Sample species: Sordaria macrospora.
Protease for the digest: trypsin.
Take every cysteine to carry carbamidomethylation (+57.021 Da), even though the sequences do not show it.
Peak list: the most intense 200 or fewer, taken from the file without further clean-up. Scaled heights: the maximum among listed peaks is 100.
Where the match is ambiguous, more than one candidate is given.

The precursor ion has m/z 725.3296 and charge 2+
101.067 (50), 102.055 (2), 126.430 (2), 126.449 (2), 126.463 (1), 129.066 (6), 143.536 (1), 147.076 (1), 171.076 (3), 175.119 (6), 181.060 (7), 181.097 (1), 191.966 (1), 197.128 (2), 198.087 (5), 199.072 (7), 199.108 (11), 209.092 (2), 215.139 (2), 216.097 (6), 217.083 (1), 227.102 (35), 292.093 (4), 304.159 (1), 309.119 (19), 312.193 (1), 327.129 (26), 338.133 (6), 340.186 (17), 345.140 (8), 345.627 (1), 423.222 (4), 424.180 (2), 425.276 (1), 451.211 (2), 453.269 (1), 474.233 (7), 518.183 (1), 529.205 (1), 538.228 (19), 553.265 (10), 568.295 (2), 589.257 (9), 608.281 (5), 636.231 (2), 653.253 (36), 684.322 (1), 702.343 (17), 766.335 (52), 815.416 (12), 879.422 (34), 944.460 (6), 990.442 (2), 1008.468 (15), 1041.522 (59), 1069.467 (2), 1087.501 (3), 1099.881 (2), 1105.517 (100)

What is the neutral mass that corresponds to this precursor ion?
It comes to 1448.645 Da, via (m/z − 1.00728) × 2.

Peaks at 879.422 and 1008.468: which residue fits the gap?
The match is glutamate (E): gap 129.046, residue mass 129.043.

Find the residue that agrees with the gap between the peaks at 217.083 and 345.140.
The distance between the peaks is 128.057, which fits the residue mass of glutamine (Q), 128.059.

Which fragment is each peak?
a1	102.055
y1	175.119
int. SQ-H2O	198.087
b2-H2O	199.072
int. PE-CO	199.108
int. PE-H2O	209.092
int. SQ	216.097
b2	217.083
int. PE	227.102
y2	304.159
b3-H2O	327.129
int. PEI	340.186
b3	345.140
b4-H2O	424.180
int. PEII	453.269
y4-CH4SO	474.233
y4	538.228
y9²⁺	553.265
int. PEIID	568.295
y5-CH4SO	589.257
y10-H2O²⁺	608.281
y5-NH3	636.231
y5	653.253
b6	684.322
y6-CH4SO	702.343
y6	766.335
y7	879.422
y8-H2O	990.442
y8	1008.468
y9-CH4SO	1041.522
y9-H2O	1087.501
y9	1105.517

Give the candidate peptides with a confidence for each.
ESQPEIIDSM(ox)ER [99%]

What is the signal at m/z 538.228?
The ion observed at m/z 538.228 is y4. It represents the last 4 residues (SMER), charge 1+.

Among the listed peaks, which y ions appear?
y1, y2, y4, y5, y6, y7, y8 and y9.

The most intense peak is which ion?
m/z 1105.517: y9, the last 9 residues (PEIIDSMER), charge 1+.